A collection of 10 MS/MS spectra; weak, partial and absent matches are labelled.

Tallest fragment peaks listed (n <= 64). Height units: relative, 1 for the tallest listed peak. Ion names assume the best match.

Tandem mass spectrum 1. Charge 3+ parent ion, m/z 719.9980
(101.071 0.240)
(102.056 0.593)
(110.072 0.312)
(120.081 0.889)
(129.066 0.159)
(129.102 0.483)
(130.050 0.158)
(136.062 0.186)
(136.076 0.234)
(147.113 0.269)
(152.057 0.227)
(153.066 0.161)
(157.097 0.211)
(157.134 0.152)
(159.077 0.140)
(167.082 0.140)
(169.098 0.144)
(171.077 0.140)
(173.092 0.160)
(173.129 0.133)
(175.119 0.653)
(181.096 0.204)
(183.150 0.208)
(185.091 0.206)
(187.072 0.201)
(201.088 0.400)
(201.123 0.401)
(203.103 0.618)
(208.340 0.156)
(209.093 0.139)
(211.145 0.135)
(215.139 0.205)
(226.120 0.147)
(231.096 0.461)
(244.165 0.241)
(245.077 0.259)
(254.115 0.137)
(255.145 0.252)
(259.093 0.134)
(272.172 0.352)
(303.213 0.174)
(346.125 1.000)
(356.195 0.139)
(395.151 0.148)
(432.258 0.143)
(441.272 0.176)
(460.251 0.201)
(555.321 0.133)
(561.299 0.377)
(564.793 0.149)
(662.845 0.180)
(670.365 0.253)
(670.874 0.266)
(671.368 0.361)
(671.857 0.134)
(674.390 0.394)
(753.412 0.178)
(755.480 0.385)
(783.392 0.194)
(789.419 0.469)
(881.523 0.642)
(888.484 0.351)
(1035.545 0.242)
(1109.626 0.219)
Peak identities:
| m/z | ion |
|---|---|
| 175.119 | y1 +R |
| 272.172 | y2 +P |
| 460.251 | y4 +ST |
| 561.299 | y5 +T |
| 674.390 | y6 +L |
| 789.419 | y7 +D |
| 888.484 | y8 +V |
| 1035.545 | y9 +F |
| 255.145 | y2-NH3 |
| 356.195 | y3-NH3 |
| 395.151 | b8-H2O^2 |
| 101.071 | imm(Q) |
| 110.072 | imm(H) |
| 120.081 | imm(F) |
Call: HAAT[+79.9663]TGTSSTQFVDLTSTPR
Confidence: 20%
Runners-up: HAATT[+79.9663]GTSSTQFVDLTSTPR (prob. 15%); HAATTGT[+79.9663]SSTQFVDLTSTPR (prob. 15%); HAATTGTSS[+79.9663]TQFVDLTSTPR (prob. 15%)

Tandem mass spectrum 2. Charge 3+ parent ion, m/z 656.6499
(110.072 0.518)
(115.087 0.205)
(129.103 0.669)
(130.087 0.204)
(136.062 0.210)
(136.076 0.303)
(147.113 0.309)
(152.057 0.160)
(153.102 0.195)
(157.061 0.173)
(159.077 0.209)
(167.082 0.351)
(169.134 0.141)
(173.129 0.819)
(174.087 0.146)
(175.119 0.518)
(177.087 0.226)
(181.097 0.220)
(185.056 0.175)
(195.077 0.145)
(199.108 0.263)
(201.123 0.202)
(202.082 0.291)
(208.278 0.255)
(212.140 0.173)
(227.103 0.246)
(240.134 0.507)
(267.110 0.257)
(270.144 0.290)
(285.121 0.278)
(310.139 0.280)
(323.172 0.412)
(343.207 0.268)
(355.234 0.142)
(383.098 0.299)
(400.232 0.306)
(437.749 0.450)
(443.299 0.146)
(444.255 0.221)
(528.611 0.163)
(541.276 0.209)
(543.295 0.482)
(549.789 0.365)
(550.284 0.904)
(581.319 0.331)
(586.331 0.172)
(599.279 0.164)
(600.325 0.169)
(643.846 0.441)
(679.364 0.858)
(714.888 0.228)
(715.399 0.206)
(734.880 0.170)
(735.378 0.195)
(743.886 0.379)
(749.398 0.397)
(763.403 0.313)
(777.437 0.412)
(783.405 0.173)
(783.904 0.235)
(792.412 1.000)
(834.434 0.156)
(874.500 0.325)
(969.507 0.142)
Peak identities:
| m/z | ion |
|---|---|
| 175.119 | y1 +R |
| 343.207 | y3 +PA |
| 444.255 | y4 +T |
| 581.319 | y5 +H |
| 777.437 | y7 +PV |
| 874.500 | y8 +P |
| 437.749 | y8^2 |
| 201.123 | b2 +SI |
| 735.378 | y14-H3PO4^2 |
| 270.144 | b3-H2O |
| 173.129 | a2 |
| 110.072 | imm(H) |
Call: SISLS[+79.9663]SHSNTPPVHTPAR
Confidence: 25%
Runners-up: SIS[+79.9663]LSSHSNTPPVHTPAR (prob. 20%); SISLSS[+79.9663]HSNTPPVHTPAR (prob. 15%); SISLSSHSNT[+79.9663]PPVHTPAR (prob. 15%)

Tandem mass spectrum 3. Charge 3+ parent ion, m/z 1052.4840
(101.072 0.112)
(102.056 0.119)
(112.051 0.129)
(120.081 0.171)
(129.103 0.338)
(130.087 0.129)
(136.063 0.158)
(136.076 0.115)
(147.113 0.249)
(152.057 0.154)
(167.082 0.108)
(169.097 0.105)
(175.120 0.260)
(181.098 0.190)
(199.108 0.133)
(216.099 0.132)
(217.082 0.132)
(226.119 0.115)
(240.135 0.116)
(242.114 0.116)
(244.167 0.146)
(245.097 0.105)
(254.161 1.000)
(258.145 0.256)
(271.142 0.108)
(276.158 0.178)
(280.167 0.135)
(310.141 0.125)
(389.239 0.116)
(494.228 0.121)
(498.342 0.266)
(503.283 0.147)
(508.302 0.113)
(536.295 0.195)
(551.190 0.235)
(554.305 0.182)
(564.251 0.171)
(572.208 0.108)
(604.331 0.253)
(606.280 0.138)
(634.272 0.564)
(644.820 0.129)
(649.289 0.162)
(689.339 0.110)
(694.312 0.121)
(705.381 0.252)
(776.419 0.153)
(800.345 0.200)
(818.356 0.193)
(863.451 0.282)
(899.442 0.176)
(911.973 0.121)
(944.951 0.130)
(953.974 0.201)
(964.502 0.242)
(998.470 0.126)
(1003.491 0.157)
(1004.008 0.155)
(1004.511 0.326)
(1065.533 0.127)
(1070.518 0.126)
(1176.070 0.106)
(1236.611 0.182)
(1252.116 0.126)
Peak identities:
| m/z | ion |
|---|---|
| 147.113 | y1 +K |
| 276.158 | y2 +E |
| 389.239 | y3 +L |
| 503.283 | y4 +N |
| 604.331 | y5 +T |
| 705.381 | y6 +T |
| 776.419 | y7 +A |
| 863.451 | y8 +S |
| 964.502 | y9 +T |
| 1065.533 | y10 +T |
| 1236.611 | y12 +GN |
| 1070.518 | y21^2 |
| 254.161 | b2 +RP |
| 634.272 | b5 +S[+79.9663]NV |
| 818.356 | b7 +PS |
| 129.103 | y1-H2O |
| 130.087 | y1-NH3 |
| 258.145 | y2-H2O |
| 536.295 | b5-H3PO4 |
| 800.345 | b7-H2O |
| 564.251 | b10-H2O^2 |
| 689.339 | b14-H3PO4^2 |
| 606.280 | a5 |
| 181.098 | internal PT-H2O |
| 199.108 | internal PT |
| 216.099 | internal NT |
| 217.082 | internal ES |
| 102.056 | imm(E) |
Call: RPS[+79.9663]NVPSPTESTAALDTDGNTTSATTNLEK
Confidence: 98%
Chemical formula: C125H208N37O56P
Order not fixed by the main ion series: R1-P2, S3-V5, P6-S7, P8-T9, E10-D18, G19-N20

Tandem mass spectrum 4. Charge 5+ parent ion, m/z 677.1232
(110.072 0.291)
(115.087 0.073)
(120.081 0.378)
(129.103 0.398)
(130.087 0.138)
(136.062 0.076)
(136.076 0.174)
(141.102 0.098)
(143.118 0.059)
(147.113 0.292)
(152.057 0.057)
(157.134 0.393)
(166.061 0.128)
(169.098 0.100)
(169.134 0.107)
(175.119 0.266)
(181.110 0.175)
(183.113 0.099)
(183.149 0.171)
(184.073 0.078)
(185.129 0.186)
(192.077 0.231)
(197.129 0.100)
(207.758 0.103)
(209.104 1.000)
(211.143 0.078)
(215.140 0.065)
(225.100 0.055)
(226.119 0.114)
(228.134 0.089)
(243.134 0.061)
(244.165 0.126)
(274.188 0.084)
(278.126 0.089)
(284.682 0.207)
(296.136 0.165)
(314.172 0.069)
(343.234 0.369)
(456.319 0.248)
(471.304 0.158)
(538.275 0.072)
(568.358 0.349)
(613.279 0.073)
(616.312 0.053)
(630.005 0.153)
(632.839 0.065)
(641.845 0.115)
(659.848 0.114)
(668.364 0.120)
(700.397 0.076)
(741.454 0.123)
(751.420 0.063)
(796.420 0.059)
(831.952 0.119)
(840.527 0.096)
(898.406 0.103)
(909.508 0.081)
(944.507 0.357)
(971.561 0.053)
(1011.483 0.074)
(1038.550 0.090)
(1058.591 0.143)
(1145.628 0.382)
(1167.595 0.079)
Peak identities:
| m/z | ion |
|---|---|
| 175.119 | y1 +R |
| 471.304 | y4 +PAK |
| 568.358 | y5 +P |
| 284.682 | y5^2 |
| 831.952 | y16^2 |
| 944.507 | y18^2 +PQ |
| 630.005 | y18^3 |
| 228.134 | b2 +IN |
| 278.126 | internal HGT-H2O |
| 296.136 | internal HGT |
| 110.072 | imm(H) |
Call: INGTST[+79.9663]PHGTGT[+79.9663]PIPQHIRPMSGASSAPPAKR
Confidence: 15%
Runners-up: INGTS[+79.9663]T[+79.9663]PHGTGTPIPQHIRPMSGASSAPPAKR (prob. 10%); INGTS[+79.9663]TPHGTGT[+79.9663]PIPQHIRPMSGASSAPPAKR (prob. 5%); INGT[+79.9663]ST[+79.9663]PHGTGTPIPQHIRPMSGASSAPPAKR (prob. 5%)

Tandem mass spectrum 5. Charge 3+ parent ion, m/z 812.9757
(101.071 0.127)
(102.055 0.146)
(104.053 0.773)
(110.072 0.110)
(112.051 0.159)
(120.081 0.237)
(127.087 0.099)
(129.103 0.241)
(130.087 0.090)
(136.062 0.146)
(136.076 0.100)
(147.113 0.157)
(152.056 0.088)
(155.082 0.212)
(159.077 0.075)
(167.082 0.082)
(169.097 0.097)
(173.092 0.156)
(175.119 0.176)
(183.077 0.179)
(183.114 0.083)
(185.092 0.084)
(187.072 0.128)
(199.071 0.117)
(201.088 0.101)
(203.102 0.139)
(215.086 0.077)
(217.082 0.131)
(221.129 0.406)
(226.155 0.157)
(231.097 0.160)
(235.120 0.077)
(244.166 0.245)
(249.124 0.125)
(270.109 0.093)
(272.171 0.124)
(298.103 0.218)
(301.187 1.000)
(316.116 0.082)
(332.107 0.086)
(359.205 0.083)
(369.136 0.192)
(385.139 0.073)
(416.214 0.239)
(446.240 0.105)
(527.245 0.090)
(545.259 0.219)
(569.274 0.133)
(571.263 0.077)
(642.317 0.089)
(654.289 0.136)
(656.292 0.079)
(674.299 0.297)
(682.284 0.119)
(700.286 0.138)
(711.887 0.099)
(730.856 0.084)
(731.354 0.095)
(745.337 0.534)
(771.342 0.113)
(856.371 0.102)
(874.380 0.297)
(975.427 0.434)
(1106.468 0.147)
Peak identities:
| m/z | ion |
|---|---|
| 147.113 | y1 +K |
| 244.166 | y2 +P |
| 301.187 | y3 +G |
| 416.214 | y4 +D |
| 545.259 | y5 +E |
| 674.299 | y6 +E |
| 745.337 | y7 +A |
| 874.380 | y8 +E |
| 975.427 | y9 +T |
| 1106.468 | y10 +M |
| 201.088 | b2 +EA |
| 316.116 | b3 +D |
| 129.103 | y1-H2O |
| 130.087 | y1-NH3 |
| 226.155 | y2-H2O |
| 527.245 | y5-H2O |
| 656.292 | y6-H2O |
| 856.371 | y8-H2O |
| 183.077 | b2-H2O |
| 298.103 | b3-H2O |
| 771.342 | b8-H3PO4 |
| 102.055 | a1 |
| 173.092 | a2 |
| 127.087 | internal GP-CO |
| 155.082 | internal GP |
| 159.077 | internal AD-CO |
| 187.072 | internal AD |
| 199.071 | internal DT-H2O |
| 203.102 | internal TE-CO |
| 217.082 | internal DT |
| 231.097 | internal TE |
| 270.109 | internal DGP |
| 332.107 | internal DTD |
| 104.053 | imm(M) |
Call: EADAMS[+79.9663]IADTDMMTEAEEDGPK
Confidence: 75%
Runners-up: EADAMSIADT[+79.9663]DMMTEAEEDGPK (prob. 20%)

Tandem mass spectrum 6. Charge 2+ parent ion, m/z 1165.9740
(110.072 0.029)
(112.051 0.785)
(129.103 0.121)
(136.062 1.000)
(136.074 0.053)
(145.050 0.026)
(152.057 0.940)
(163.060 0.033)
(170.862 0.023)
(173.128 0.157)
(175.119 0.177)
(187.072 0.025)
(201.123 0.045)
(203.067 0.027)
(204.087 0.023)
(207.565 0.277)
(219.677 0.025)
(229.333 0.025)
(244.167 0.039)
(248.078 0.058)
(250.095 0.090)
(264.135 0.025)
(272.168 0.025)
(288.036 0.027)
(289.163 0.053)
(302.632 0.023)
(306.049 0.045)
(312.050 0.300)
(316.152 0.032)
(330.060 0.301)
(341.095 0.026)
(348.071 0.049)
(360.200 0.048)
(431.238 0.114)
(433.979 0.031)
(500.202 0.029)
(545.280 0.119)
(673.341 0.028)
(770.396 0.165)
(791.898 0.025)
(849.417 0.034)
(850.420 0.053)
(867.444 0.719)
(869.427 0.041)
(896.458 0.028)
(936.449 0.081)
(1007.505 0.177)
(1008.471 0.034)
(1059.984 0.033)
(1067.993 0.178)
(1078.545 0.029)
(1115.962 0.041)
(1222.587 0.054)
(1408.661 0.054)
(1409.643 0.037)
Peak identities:
| m/z | ion |
|---|---|
| 175.119 | y1 +R |
| 289.163 | y2 +N |
| 360.200 | y3 +A |
| 431.238 | y4 +A |
| 545.280 | y5 +N |
| 673.341 | y7 +GA |
| 770.396 | y8 +P |
| 867.444 | y9 +P |
| 201.123 | b2 +TV |
| 316.152 | b3 +D |
| 850.420 | y9-NH3 |
| 1007.505 | y11-H3PO4 |
| 1078.545 | y12-H3PO4 |
| 1222.587 | y14-H3PO4 |
| 1408.661 | y16-H3PO4 |
| 500.202 | b5-H2O |
| 173.128 | a2 |
| 136.074 | imm(Y) |
Call: TVDSDSGYGEGSAAS[+79.9663]PPGANAANR
Confidence: 99%
Chemical formula: C90H140N29O42P
Order not fixed by the main ion series: T1-V2, S4-S15, G18-A19

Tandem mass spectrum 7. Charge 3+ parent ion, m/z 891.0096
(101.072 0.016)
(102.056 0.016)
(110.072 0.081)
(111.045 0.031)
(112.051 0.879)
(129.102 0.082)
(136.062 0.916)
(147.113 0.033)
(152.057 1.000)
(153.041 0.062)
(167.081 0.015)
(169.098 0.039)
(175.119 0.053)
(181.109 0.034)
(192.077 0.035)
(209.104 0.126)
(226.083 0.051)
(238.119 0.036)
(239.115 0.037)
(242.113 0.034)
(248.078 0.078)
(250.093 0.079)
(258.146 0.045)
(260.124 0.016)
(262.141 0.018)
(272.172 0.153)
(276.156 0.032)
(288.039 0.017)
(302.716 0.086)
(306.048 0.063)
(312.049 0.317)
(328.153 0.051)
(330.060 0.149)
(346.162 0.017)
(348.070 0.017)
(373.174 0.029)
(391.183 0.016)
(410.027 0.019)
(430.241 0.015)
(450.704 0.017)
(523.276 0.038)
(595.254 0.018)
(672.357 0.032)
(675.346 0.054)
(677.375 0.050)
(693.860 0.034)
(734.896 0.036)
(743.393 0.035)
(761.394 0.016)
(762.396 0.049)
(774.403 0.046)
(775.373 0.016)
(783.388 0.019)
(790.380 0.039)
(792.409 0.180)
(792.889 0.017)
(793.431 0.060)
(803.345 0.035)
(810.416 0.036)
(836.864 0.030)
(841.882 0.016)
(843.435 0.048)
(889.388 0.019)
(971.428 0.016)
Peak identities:
| m/z | ion |
|---|---|
| 147.113 | y1 +K |
| 276.156 | y2 +E |
| 391.183 | y3 +D |
| 675.346 | y6 +AGR |
| 209.104 | b2 +AH |
| 346.162 | b3 +H |
| 129.102 | y1-H2O |
| 258.146 | y2-H2O |
| 373.174 | y3-H2O |
| 836.864 | y16-H3PO4^2 |
| 328.153 | b3-H2O |
| 803.345 | b8-H3PO4 |
| 450.704 | b9-H3PO4^2 |
| 971.428 | b10-H3PO4 |
| 181.109 | a2 |
| 102.056 | imm(E) |
| 110.072 | imm(H) |
Call: AHHTSEAS[+79.9663]PAVS[+79.9663]DENGMDAGRDEK
Confidence: 50%
Runners-up: AHHT[+79.9663]SEASPAVS[+79.9663]DENGMDAGRDEK (prob. 20%); AHHTS[+79.9663]EASPAVS[+79.9663]DENGMDAGRDEK (prob. 20%)

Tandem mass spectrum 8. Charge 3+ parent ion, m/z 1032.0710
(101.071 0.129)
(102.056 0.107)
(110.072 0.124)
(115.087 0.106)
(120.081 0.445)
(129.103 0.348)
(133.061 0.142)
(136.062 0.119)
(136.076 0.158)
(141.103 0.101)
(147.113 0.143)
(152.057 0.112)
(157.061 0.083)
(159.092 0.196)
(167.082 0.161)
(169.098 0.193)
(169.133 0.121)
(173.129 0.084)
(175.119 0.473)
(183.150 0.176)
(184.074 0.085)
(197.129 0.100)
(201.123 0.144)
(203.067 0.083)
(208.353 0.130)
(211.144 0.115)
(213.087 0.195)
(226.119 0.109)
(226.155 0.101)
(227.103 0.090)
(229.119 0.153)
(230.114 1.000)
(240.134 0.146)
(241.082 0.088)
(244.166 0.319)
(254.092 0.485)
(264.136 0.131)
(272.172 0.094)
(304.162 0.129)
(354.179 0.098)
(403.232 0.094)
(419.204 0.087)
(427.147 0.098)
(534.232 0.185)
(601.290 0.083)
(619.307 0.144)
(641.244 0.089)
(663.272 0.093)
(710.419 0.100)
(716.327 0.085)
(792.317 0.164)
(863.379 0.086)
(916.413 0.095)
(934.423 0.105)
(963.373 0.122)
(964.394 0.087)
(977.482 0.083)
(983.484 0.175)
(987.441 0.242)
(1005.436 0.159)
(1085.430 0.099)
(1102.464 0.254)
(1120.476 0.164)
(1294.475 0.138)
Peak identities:
| m/z | ion |
|---|---|
| 175.119 | y1 +R |
| 304.162 | y2 +E |
| 403.232 | y3 +V |
| 619.307 | y5 +SE |
| 863.379 | y7 +ED |
| 934.423 | y8 +A |
| 1005.436 | y9 +A |
| 1120.476 | y10 +D |
| 419.204 | b3 +RFD |
| 534.232 | b4 +D |
| 663.272 | b5 +E |
| 792.317 | b6 +E |
| 963.373 | b8 +GN |
| 1294.475 | b11 +ESD |
| 601.290 | y5-H2O |
| 716.327 | y6-H2O |
| 916.413 | y8-H2O |
| 987.441 | y9-H2O |
| 1102.464 | y10-H2O |
| 102.056 | imm(E) |
| 120.081 | imm(F) |
| 159.092 | imm(W) |
Call: RFDDEEGNESDVLDS[+79.9663]WDAAEDSEVER
Confidence: 85%
Runners-up: RFDDEEGNES[+79.9663]DVLDSWDAAEDSEVER (prob. 10%); RFDDEEGNESDVLDSWDAAEDS[+79.9663]EVER (prob. 5%)
Chemical formula: C123H181N34O58P
Order not fixed by the main ion series: R1-D3, G7-N8, E9-D11, V12-W16, E20-D21, S22-E23

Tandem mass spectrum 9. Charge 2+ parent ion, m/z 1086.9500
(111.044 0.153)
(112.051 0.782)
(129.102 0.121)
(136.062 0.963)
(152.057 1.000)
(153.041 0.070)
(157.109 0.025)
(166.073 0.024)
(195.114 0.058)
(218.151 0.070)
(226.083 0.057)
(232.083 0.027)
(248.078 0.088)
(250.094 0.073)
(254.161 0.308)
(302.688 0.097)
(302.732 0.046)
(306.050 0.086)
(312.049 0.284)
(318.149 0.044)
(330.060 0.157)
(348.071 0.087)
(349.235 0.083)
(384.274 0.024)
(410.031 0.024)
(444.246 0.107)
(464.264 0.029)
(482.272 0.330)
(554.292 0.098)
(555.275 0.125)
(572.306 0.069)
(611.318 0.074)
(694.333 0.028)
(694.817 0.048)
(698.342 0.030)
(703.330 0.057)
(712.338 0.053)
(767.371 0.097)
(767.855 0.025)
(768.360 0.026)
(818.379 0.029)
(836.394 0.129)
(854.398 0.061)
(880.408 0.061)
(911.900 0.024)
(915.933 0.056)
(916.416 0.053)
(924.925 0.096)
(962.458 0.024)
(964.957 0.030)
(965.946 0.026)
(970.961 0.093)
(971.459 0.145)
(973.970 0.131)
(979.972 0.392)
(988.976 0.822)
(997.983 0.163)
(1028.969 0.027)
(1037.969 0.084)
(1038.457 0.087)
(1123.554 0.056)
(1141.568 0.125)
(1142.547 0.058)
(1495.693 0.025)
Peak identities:
| m/z | ion |
|---|---|
| 218.151 | y2 +AK |
| 444.246 | y4 +PE |
| 572.306 | y5 +Q |
| 1141.568 | y10 |
| 254.161 | b2 +RP |
| 482.272 | b4 +LD |
| 611.318 | b5 +E |
| 698.342 | b6 +S |
| 129.102 | y1-H2O |
| 554.292 | y5-H2O |
| 555.275 | y5-NH3 |
| 1123.554 | y10-H2O |
| 349.235 | b3-H2O |
| 464.264 | b4-H2O |
| 767.371 | b7-H3PO4 |
| 1037.969 | precursor-H3PO4^2 |
Call: RPLDESS[+79.9663]S[+79.9663]PSRNDQPEAK
Confidence: 50%
Runners-up: RPLDESSS[+79.9663]PS[+79.9663]RNDQPEAK (prob. 35%); RPLDESS[+79.9663]SPS[+79.9663]RNDQPEAK (prob. 5%); RPLDES[+79.9663]SS[+79.9663]PSRNDQPEAK (prob. 5%)

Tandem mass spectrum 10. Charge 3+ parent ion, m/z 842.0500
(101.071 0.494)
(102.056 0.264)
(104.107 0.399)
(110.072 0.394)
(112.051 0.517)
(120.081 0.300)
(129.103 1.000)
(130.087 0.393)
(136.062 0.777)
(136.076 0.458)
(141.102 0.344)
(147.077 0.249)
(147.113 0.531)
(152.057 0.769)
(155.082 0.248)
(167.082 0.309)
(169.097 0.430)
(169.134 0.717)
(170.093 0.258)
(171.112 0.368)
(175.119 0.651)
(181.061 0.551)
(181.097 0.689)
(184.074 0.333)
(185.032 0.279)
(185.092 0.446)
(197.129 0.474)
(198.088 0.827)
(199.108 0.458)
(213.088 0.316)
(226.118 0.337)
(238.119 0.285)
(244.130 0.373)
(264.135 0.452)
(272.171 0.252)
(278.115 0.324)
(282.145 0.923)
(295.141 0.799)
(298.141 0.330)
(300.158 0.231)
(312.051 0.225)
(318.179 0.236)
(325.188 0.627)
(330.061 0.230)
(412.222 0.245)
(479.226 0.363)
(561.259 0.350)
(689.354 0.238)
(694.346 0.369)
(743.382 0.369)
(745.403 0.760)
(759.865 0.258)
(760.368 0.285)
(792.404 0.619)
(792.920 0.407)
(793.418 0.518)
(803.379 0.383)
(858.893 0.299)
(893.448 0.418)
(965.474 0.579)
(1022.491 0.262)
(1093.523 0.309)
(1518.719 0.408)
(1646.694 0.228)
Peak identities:
| m/z | ion |
|---|---|
| 147.113 | y1 +K |
| 318.179 | y3 +GN |
| 561.259 | y5 +NE |
| 689.354 | y6 +K |
| 893.448 | y8 +GF |
| 1022.491 | y9 +E |
| 1093.523 | y10 +A |
| 1518.719 | y14 |
| 759.865 | y14^2 |
| 803.379 | y15^2 +S |
| 965.474 | y18^2 +PVQ |
| 129.103 | y1-H2O |
| 130.087 | y1-NH3 |
| 244.130 | y2-NH3 |
| 858.893 | y16-NH3^2 |
| 198.088 | b2-H3PO4 |
| 295.141 | b3-H3PO4 |
| 282.145 | internal PTT-H2O |
| 298.141 | internal PAE |
| 300.158 | internal PTT |
| 325.188 | internal PVQ |
| 412.222 | internal PVQS |
| 101.071 | imm(Q) |
| 102.056 | imm(E) |
| 120.081 | imm(F) |
| 760.368 | y14^2 isotope |
Call: S[+79.9663]QPTTPVQSPAEQAEGFKNEGNK
Confidence: 90%
Runners-up: SQPTT[+79.9663]PVQSPAEQAEGFKNEGNK (prob. 5%)
Chemical formula: C103H163N30O42P
Order not fixed by the main ion series: S1-T5, P6-Q8, P10-Q13, G16-F17, N19-E20, G21-N22

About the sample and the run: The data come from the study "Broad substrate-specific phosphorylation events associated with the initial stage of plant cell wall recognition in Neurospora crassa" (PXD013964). The biological material was derived from Neurospora crassa. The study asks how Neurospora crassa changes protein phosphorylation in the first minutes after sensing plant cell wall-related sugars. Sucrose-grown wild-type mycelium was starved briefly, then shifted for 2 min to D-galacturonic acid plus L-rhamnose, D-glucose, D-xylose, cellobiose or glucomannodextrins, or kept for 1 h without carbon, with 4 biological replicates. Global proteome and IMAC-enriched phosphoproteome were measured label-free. The protease used was trypsin. Data were collected on Q Exactive.